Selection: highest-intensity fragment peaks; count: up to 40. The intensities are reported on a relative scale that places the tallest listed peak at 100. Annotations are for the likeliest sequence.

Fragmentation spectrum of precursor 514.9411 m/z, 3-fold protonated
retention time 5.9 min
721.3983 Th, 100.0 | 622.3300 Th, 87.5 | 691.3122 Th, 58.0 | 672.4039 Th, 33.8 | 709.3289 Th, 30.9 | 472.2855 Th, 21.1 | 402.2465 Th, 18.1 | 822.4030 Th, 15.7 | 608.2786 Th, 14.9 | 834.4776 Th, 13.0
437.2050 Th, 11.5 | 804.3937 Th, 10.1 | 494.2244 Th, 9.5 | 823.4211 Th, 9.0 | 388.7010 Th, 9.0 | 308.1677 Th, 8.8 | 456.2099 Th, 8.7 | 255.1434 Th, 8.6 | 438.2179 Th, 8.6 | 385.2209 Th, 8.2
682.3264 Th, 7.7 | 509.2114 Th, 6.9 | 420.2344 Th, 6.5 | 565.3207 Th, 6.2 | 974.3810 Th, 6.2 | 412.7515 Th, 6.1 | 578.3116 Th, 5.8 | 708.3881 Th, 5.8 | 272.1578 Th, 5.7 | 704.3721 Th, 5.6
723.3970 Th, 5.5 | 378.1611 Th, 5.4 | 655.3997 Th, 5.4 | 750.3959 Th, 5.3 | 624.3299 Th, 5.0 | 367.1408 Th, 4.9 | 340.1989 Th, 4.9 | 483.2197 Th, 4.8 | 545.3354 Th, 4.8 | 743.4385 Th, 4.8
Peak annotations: {"402.2465": "y(3)", "622.3300": "y(5)", "721.3983": "y(6)", "834.4776": "y(7)", "308.1677": "b(3)", "608.2786": "b(7)", "709.3289": "b(8)", "822.4030": "b(9)", "385.2209": "y(3)-NH3", "704.3721": "y(6)-NH3", "691.3122": "b(8)-H2O", "804.3937": "b(9)-H2O", "272.1578": "internal-GTL"}
Ranked matches:
#1 HAVEGGGTLVGYNIR | 0.90
Precursor mass error: +4.2 ppm
Intensity explained: 63%
Bonds covered: 6 of 14
From protein: FAD-binding PCMH-type domain-containing protein (CHGG_04939, Q2GZV7)
Taxon: Chaetomium globosum
Observed mass: 1541.801 Da
Stretches of unproven order: H1-V3, E4-G7, G11-Y12, N13-R15

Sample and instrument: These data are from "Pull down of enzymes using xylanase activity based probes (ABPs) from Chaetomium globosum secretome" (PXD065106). Material from Chaetomium globosum was analysed. Sample conditions: material: secretome; medium: Mandels medium with 10 g/L arabinoxylan; extract: streptavidin bead pull-down, tryptic digest. The digest was prepared with trypsin. Measured on timsTOF HT.